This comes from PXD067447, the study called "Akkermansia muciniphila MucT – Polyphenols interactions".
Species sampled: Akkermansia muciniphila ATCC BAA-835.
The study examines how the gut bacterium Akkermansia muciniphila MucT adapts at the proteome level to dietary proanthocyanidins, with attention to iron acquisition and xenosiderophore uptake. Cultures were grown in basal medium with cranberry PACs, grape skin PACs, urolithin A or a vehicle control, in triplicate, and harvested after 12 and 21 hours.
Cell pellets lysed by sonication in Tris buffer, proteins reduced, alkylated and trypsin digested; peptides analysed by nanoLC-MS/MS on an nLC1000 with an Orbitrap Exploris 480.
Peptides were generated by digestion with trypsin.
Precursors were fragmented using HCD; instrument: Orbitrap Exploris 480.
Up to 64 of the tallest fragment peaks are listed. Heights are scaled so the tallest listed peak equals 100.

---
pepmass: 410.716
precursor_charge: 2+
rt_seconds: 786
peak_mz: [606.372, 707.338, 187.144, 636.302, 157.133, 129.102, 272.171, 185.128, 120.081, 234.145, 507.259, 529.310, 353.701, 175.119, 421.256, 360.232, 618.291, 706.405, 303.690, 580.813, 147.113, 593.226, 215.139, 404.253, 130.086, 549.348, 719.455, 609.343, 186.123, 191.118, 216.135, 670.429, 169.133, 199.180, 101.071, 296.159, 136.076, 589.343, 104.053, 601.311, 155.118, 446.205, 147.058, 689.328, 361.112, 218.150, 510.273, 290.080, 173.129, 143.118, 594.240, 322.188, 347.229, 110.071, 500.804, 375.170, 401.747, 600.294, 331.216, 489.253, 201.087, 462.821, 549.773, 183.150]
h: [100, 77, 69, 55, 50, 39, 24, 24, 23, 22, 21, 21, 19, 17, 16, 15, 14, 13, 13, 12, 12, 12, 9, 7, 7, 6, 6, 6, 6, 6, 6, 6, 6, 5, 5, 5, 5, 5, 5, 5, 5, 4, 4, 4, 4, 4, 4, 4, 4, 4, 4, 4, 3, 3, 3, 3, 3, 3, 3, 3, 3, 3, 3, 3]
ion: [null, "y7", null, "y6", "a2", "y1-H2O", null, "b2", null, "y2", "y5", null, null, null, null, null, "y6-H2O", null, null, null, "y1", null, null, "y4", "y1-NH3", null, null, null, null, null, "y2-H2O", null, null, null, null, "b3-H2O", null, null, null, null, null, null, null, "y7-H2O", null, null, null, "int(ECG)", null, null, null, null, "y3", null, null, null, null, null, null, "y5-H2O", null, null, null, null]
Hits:
* LAECGLSK 0.99
Modifications: none
Formula: C34H61N9O12S
Backbone bonds with an ion: 7 of 7
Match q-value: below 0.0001
Source protein: Uncharacterized protein (Amuc_1100, B2UR41)
Observed mass: 819.417 Da
Probably mixed in: TLGKVFR (2+, m/z 410.76): 175.119 -> y1, 215.139 -> b2, 322.188 -> y2, 421.256 -> y3, 549.348 -> y4, 606.372 -> y5, 719.455 -> y6